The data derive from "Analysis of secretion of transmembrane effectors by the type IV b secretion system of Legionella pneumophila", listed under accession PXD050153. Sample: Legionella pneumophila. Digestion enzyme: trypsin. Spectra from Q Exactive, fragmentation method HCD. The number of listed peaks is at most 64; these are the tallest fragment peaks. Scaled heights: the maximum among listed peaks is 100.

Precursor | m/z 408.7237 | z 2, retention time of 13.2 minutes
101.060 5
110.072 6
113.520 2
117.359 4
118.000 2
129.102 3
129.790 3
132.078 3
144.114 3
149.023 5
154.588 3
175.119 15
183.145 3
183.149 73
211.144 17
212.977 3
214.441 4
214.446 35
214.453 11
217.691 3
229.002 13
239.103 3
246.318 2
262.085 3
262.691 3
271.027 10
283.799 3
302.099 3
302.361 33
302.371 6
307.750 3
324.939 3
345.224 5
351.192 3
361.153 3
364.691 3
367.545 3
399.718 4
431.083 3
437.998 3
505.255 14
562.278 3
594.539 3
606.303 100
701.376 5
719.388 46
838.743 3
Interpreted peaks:
175.119 → y1
183.149 → a2
211.144 → b2
262.085 → int(TC[Carbamidomethyl])
345.224 → y3
351.192 → y6-18(2+)
361.153 → int(TC[Carbamidomethyl]V)
399.718 → p-18(2+)
505.255 → y4
606.303 → y5
701.376 → y6-18
719.388 → y6
Call: PLTC[Carbamidomethyl]VAR
Posterior probability: 99%
Mods: carbamidomethylation on C4
Molecular formula: C34H61N11O10S
Precursor error: +0.6 ppm
Cleavages seen: 5 of 6
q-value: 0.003
Source protein: Cell shape-determining protein MreB (mreB_1, A0A0C9N220)
Protein positions: 319-325
Protein's organism: Legionella pneumophila
Peptide ends: one end was not made by the enzyme
Stretches of unproven order: V5-A6